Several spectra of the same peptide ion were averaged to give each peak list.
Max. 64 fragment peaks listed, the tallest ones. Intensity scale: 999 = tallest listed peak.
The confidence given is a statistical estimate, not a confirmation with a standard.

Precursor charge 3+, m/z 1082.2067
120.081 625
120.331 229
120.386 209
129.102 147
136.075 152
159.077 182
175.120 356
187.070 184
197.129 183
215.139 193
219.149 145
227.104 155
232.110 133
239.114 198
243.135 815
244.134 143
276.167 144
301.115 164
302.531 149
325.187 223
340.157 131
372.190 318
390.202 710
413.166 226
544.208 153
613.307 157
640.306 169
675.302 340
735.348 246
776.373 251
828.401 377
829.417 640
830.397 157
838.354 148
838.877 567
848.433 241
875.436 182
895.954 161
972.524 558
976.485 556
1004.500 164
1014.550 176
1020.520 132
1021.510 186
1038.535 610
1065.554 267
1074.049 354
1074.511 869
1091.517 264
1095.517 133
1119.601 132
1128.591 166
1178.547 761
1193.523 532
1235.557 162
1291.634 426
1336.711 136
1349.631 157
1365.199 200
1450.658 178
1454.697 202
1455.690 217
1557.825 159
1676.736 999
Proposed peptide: THTVFNQPIPLNNSNLYLSDGALC[+57.0215]EAVTR (90%)
Mods: carbamidomethylation on C24; Molecular formula: C141H222N40O46S; Intensity explained: 35%; Protein's organism: Escherichia coli; Order not fixed by the main ion series: T1-H2, V4-Q7, P8-I9, P10-L16, G21-A22, C24-V27
Peak labels: {"y(11)": 1178.55, "F immonium": 120.08, "b(9)": 1038.54, "y(9)": 976.49, "y(12)": 1291.63, "b(7)": 828.40, "y(1)": 175.12, "y(10)": 1091.52, "y(6)": 735.35, "y(7)": 848.43, "internal-PLN": 325.19, "y(13)+i": 1455.69, "y(13)": 1454.70, "b(2)": 239.11, "b(9)-NH3": 1021.51, "internal-PLNNSN": 640.31, "b(16)^2": 895.95, "Y immonium": 136.08, "y(2)": 276.17, "y(20)-NH3^2": 1095.52, "b(9)-H2O": 1020.52, "b(3)": 340.16}

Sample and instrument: Biological source: Escherichia coli. Method used for fragmentation: HCD.